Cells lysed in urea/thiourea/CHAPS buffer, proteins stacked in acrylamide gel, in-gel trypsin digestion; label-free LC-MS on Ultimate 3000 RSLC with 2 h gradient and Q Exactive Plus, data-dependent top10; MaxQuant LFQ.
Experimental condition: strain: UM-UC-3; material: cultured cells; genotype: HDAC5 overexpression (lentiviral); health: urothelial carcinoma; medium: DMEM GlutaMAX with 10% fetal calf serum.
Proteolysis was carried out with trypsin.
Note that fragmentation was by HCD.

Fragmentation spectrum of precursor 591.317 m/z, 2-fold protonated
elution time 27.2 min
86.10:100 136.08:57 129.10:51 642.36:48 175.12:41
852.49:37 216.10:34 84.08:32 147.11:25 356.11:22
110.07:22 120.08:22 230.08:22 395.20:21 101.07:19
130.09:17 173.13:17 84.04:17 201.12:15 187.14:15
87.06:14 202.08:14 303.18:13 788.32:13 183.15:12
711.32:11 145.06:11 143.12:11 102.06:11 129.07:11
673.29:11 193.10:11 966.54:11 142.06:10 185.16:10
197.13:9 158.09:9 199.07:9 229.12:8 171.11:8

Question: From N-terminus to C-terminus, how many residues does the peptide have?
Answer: A total of 10 residues.

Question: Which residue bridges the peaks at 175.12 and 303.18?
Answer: Measured gap 128.06 versus residue mass 128.06: a match to glutamine (Q).

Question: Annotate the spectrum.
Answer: y1 175.12, y2 303.18, y5 642.36, y7 852.49, y8 966.54, b2 216.10, y1-NH3 158.09, b2-NH3 199.07, E-H2O immonium 84.04, L/I immonium 86.10, N immonium 87.06, Q immonium 101.07, E immonium 102.06

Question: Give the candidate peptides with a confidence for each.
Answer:
1. TNNPLPLEQR (0.99)